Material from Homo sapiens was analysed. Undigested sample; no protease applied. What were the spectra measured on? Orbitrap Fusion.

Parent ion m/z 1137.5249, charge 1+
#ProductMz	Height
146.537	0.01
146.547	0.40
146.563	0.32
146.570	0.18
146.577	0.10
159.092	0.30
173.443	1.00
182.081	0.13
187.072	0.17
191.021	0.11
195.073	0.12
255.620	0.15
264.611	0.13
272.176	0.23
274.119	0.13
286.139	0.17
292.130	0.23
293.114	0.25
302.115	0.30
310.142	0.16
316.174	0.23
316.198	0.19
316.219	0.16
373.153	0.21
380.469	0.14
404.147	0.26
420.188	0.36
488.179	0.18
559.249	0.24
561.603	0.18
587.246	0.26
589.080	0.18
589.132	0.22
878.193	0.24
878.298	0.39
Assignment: GEVDWLQQY, probability 0.90
PTMs: none | Chemical formula: C52H72N12O17 | Calculated monoisotopic mass: 1136.5138 Da | Bond coverage: 5 of 8 | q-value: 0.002 | From protein: Ubiquitin carboxyl-terminal hydrolase 37 (USP37, Q86T82) | Precursor neutral mass: 1136.518 Da | Residues the ladder does not order: G1-E2, D4-W5, L6-Q7
Peak annotations: y3-H2O+ 420.19, imm(W) 159.09, b5+ 587.25, a5+ 559.25, y2-H2O+ 292.13, b2+ 187.07, b3+ 286.14, y2+ 310.14, y1+ 182.08